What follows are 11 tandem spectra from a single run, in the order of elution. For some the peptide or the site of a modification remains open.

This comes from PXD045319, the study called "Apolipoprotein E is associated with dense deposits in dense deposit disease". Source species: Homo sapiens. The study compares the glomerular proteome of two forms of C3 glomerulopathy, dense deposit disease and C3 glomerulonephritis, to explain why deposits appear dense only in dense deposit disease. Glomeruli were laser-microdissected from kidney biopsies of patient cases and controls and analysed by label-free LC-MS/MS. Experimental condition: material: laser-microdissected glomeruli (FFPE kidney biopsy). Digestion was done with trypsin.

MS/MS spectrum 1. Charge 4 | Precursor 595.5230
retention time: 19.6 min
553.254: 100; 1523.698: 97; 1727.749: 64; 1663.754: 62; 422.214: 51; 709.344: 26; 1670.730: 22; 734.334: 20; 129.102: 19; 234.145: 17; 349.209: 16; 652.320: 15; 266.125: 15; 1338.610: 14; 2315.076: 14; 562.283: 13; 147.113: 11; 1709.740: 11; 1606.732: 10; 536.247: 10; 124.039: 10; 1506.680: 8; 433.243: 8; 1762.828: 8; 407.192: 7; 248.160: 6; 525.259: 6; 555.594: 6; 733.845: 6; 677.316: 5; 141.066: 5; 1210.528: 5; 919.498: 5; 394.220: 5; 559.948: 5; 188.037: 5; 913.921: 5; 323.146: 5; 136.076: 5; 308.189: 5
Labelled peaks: 147.113 y1 +K; 234.145 y2 +S; 433.243 y4 +AQ; 562.283 y5 +E; 677.316 y6 +D; 734.334 y7 +G; 1670.730 y15; 1727.749 y16 +G; 913.921 y17^2 +V; 266.125 b2 +HQ; 323.146 b3 +G; 422.214 b4 +V; 553.254 b5 +M; 652.320 b6 +V; 709.344 b7 +G; 129.102 y1-H2O; 1709.740 y16-H2O; 394.220 a4; 525.259 a5; 407.192 int. SYVG; 136.076 Y immonium
Best candidate: HQGVMVGMGQK(fo)DSYVGDEAQSK - 0.60 / HQGVMVGMGQKDS(fo)YVGDEAQSK - 0.15

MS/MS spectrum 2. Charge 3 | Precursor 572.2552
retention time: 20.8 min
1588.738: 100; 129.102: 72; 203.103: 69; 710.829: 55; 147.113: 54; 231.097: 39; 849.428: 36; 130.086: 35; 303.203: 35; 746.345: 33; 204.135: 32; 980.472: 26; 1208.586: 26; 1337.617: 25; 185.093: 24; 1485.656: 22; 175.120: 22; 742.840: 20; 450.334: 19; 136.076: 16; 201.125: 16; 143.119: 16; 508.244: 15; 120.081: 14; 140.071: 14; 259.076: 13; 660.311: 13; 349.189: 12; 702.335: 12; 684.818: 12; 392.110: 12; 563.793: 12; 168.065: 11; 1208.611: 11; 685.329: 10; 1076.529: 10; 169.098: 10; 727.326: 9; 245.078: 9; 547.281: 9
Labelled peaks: -
Best candidate: unidentified

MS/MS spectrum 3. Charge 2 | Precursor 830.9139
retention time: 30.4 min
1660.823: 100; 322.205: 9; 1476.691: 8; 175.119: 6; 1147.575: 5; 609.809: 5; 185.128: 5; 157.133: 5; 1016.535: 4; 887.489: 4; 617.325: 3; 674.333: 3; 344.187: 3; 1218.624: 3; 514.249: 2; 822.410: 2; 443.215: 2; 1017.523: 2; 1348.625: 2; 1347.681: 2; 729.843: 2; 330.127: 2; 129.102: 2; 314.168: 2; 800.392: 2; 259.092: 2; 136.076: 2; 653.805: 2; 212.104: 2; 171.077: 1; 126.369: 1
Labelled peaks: 175.119 y1 +R; 617.325 y5; 887.489 y7 +QK(me); 1016.535 y8 +E; 1147.575 y9 +M; 1218.624 y10 +A; 609.809 y10^2; 674.333 y11^2 +E; 1476.691 y12 +E; 185.128 b2 +AL; 314.168 b3 +E; 443.215 b4 +E; 514.249 b5 +A; 729.843 y12-H2O^2; 157.133 a2; 822.410 parent-NH3^2; 1660.823 parent; 330.127 int. EEA
Best candidate: ALEEAMEQK(me)AELER - 0.85

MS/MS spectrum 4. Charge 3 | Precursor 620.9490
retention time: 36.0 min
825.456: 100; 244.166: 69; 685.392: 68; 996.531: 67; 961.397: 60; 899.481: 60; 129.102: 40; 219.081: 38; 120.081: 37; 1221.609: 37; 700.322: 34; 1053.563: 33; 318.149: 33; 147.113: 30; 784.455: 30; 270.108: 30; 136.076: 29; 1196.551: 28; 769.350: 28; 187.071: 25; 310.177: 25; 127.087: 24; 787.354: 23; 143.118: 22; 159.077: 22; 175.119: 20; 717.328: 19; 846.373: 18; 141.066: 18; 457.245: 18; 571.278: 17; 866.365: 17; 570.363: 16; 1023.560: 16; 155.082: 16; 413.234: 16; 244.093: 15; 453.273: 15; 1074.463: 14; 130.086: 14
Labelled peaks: 147.113 y1 +K; 310.177 y2 +Y; 717.328 y5 +EMF; 846.373 y6 +E; 961.397 y7 +D; 1074.463 y8 +L; 457.245 b4; 571.278 b5 +N; 700.322 b6 +E; 787.354 b7 +S; 129.102 y1-H2O; 130.086 y1-NH3; 769.350 b7-H2O; 120.081 F immonium; 136.076 Y immonium
Best candidate: AK(me)DQNESLDEEMFYK - 0.65 / AKD(me)QNESLDEEMFYK - 0.15

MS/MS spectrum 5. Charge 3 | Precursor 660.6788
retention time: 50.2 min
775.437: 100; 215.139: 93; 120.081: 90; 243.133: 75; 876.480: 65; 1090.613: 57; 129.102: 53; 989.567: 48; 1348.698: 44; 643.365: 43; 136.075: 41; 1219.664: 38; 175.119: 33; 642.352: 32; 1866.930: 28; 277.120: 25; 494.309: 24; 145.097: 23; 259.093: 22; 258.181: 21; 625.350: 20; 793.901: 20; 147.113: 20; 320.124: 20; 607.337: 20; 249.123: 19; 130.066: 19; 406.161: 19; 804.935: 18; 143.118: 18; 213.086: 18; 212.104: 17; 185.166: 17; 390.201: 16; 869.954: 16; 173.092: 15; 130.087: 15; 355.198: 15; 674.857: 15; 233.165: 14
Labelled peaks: 147.113 y1 +K; 775.437 y6; 876.480 y7 +T; 989.567 y8 +L; 1090.613 y9 +T; 1219.664 y10 +E; 1348.698 y11 +E; 674.857 y11^2; 804.935 y13^2 +FL; 1866.930 y15 +EE; 243.133 b2 +IE; 129.102 y1-H2O; 130.087 y1-NH3; 390.201 y3-NH3; 215.139 a2; 249.123 int. EF-CO; 259.093 int. EE; 277.120 int. EF; 406.161 int. EEF; 120.081 F immonium; 136.075 Y immonium
Best candidate: IEEFLEETLTPEK(me)YPK - 0.50 / IEEFLEETLTPE(me)KYPK - 0.15

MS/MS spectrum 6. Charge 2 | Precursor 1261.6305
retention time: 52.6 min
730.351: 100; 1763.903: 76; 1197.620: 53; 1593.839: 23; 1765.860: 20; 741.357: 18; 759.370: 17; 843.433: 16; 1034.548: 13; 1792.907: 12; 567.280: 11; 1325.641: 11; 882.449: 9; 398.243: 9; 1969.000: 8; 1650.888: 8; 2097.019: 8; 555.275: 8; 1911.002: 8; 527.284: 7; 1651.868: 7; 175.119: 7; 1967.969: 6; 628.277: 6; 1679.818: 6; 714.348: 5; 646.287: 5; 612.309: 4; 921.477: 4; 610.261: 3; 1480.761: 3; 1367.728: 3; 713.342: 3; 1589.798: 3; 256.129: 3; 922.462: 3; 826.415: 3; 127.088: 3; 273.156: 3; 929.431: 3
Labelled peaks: 175.119 y1 +R; 713.342 y5; 1197.620 y9; 612.309 b5; 741.357 b6 +E; 1325.641 b12; 2097.019 b18; 1763.903 y15-H2O; 882.449 y15-H2O^2; 1792.907 b16-NH3; 256.129 int. APS
Best candidate: RRPSDEN(deam)TIAPSEVQKWTNHR - 0.25 / RRPSDENTIAPSEVQ(deam)KWTNHR - 0.15

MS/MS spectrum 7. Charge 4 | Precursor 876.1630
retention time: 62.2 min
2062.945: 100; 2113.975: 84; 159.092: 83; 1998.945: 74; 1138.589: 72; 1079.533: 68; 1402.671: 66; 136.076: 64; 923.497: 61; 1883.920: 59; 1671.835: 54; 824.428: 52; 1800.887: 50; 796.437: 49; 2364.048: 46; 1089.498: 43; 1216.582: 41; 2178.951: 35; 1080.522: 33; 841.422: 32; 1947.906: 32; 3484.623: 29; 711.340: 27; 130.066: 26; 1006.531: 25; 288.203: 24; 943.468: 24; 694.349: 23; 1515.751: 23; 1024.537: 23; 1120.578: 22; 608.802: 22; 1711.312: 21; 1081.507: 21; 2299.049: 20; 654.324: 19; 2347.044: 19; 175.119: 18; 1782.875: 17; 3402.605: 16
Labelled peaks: 175.119 y1 +R; 288.203 y2 +L; 694.349 y5 +YNE; 841.422 y6 +F; 1079.533 y8 +HT; 1216.582 y9 +H; 608.802 y9^2; 1402.671 y10 +W; 1515.751 y11 +I; 1671.835 y12 +K(fo); 1800.887 y13 +E; 1947.906 y14 +M(ox); 2062.945 y15 +D; 1089.498 y16^2 +D; 2364.048 y17 +W; 923.497 b8; 1024.537 b9 +T; 1138.589 b10 +N; 1782.875 y13-H2O; 1883.920 y14-CH4SO; 1998.945 y15-CH4SO; 2113.975 y16-CH4SO; 2347.044 y17-NH3; 1006.531 b9-H2O; 1120.578 b10-H2O; 654.324 b11-NH3^2; 711.340 b12-H2O^2; 136.076 Y immonium; 159.092 W immonium
Best candidate: YPIEHGIITNWDDM(ox)EK(fo)IWHHTFYNELR - 0.85

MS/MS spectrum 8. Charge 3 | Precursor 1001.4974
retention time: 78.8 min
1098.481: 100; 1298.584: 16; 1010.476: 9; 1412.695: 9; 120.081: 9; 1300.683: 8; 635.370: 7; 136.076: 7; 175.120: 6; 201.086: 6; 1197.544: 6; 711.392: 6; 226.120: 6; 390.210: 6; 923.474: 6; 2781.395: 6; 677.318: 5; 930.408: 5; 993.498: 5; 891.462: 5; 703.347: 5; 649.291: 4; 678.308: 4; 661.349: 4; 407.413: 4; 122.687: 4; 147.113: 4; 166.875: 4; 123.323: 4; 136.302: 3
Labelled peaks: 175.120 y1 +R; 390.210 y3 +SQ; 930.408 y7; 1098.481 y9 +PA; 1197.544 y10 +V; 1298.584 y11 +T; 677.318 b6; 1010.476 b9 +LGY; 201.086 int. AE; 120.081 F immonium; 136.076 Y immonium
Best candidate: EIAEAYLGYPVTNAVITVPAYFN(deam)DSQR - 0.80

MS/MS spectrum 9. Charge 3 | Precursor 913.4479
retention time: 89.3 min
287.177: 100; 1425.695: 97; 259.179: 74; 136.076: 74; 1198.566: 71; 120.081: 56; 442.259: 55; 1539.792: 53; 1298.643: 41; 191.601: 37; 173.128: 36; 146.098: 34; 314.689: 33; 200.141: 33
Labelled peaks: -
Best candidate: unidentified

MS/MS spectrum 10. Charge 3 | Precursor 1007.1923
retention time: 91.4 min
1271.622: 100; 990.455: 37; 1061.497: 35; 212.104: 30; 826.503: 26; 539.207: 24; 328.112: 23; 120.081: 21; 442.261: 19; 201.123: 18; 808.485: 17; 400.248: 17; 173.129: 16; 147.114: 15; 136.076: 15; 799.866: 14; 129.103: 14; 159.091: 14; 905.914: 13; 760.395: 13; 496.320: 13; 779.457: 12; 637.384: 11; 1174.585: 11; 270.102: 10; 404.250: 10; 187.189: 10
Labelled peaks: 147.114 y1 +K; 760.395 y6; 990.455 y8 +N(deam)D; 1061.497 y9 +A; 1174.585 y10 +L; 1271.622 y11 +P; 799.866 y14^2 +PDD; 201.123 b2 +TV; 826.503 b8; 129.103 y1-H2O; 496.320 b5-H2O; 808.485 b8-H2O; 173.129 a2; 212.104 int. PN; 328.112 int. PDD; 539.207 int. PNPDD; 159.091 W immonium
Best candidate: TVLLSIQALLSAPNPDDPLAN(deam)DVAEQWK - 0.80 / TVLLSIQALLSAPNPDDPLANDVAEQ(deam)WK - 0.05

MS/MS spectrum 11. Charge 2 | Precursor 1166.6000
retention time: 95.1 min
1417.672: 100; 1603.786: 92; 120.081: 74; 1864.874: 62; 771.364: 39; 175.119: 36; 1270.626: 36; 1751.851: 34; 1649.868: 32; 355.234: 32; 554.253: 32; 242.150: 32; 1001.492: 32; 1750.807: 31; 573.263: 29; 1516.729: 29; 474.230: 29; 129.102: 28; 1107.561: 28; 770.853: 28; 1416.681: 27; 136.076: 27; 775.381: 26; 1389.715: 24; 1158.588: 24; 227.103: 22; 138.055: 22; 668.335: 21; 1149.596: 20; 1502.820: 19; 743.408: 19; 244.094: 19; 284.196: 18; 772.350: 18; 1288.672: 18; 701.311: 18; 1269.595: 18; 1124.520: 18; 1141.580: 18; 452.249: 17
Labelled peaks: 175.119 y1 +R; 474.230 y4 +SPD; 1417.672 y11; 1516.729 y12 +V; 1603.786 y13 +S; 1750.807 y14 +F; 1864.874 y15 +N; 284.196 b3 +LGL; 355.234 b4 +A; 242.150 int. GLA; 120.081 F immonium; 136.076 Y immonium
Best candidate: LGLALNFSVFYYEILN(deam)SPDR - 0.65